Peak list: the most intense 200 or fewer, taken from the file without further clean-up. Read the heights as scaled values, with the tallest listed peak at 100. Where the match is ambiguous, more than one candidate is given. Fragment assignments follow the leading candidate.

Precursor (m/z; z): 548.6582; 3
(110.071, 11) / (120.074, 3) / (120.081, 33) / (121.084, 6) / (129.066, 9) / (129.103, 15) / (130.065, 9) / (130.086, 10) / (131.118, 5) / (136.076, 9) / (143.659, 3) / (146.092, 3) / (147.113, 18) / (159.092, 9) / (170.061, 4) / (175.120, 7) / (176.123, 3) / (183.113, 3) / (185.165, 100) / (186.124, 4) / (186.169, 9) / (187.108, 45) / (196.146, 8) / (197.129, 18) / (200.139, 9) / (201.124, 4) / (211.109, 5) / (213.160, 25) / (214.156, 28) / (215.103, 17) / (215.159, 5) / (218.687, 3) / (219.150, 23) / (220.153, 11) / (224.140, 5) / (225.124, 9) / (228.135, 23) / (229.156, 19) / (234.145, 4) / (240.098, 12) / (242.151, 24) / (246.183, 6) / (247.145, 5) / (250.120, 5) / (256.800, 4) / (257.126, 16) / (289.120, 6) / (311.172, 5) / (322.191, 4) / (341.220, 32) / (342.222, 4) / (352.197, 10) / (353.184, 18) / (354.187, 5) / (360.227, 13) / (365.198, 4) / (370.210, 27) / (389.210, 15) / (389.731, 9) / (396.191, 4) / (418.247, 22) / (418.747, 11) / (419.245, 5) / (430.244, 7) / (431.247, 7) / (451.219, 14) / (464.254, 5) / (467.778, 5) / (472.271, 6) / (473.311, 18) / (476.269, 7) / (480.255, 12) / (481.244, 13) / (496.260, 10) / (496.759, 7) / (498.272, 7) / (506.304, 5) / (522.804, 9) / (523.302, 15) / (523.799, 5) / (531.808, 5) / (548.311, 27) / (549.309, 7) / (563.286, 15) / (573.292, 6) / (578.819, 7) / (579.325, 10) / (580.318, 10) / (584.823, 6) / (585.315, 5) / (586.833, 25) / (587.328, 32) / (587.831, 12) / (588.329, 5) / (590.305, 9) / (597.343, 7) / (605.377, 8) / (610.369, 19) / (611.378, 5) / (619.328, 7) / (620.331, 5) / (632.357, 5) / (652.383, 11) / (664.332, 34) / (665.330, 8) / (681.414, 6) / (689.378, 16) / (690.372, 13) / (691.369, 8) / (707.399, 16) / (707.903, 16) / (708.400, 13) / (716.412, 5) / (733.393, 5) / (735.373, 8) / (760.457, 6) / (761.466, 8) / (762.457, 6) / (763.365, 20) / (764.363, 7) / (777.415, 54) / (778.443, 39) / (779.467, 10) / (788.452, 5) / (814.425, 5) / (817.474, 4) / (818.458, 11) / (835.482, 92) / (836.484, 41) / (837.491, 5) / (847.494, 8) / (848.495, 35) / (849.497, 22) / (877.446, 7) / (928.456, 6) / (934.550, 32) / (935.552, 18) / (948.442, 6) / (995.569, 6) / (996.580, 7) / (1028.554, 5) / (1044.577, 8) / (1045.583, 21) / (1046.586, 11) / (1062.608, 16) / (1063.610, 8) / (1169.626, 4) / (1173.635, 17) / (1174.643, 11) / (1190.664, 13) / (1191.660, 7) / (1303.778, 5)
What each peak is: y1 at 147.113; y2 at 246.183; y3 at 360.227; y4 at 473.311; y5 at 610.369; y6 at 681.414; y7++ at 389.731; y8 at 835.482; y8++ at 418.247; y9 at 934.550; y9++ at 467.778; y10 at 1062.608; y10++ at 531.808; y11 at 1190.664; y12++ at 652.383; y13++ at 716.412; b2 at 213.160; b3 at 341.220; y1-H2O at 129.103; y1-NH3 at 130.086; y2-NH3 at 229.156; y8-NH3 at 818.458; y10-NH3 at 1045.583; y10-NH3++ at 523.302; y11-NH3 at 1173.635; y11-NH3++ at 587.328; y13-NH3++ at 707.903; b8-H2O at 848.495; a2 at 185.165; int(VQ-CO) at 200.139; int(QI-CO) at 214.156; int(VQ) at 228.135; int(QI) at 242.151; int(QQ) at 257.126; int(AHL) at 322.191; int(QIQ) at 370.210; int(QIQQ) at 498.272; int(PAHLNV) at 632.357; immonium H at 110.071; a2 isotope at 186.169; int(QI-CO) isotope at 215.159; b3 isotope at 342.222; y8++ isotope at 418.747; y8++ 2nd isotope at 419.245; y10-NH3++ isotope at 523.799; y11-NH3++ isotope at 587.831; y11-NH3++ 2nd isotope at 588.329; y5 isotope at 611.378; y13-NH3++ isotope at 708.400; y8 isotope at 836.484; y8 2nd isotope at 837.491; b8-H2O isotope at 849.497; y9 isotope at 935.552; y10-NH3 isotope at 1046.586; y10 isotope at 1063.610; y11-NH3 isotope at 1174.643; y11 isotope at 1191.660
Suggested sequence: IVQIQQVGPAHLNVK (prob. 0.99)
Mods: none
Mass error: +0.5 ppm
Explained intensity: 51%
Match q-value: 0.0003
Protein match: Heat shock protein 23 (Hsp23, P02516)
Protein positions: 157-171
Taxon: Drosophila melanogaster
Observed mass: 1642.953 Da

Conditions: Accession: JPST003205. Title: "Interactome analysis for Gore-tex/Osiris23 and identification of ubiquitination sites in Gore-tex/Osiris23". The sample material stems from Drosophila melanogaster. The study asks how the ER protein Gore-tex/Osiris23 (Gox) drives nanopore formation in Drosophila olfactory hair cuticle through ER-phagy and endocytosis. Affinity purification mass spectrometry of tagged Gox expressed in S2 cells was used to find interacting proteins, and a PTM analysis mapped Gox ubiquitination sites. Sample details: strain: Schneider 2 (S2) cells; material: cultured cells; medium: Sf-900II serum-free medium. The proteins had been digested by trypsin.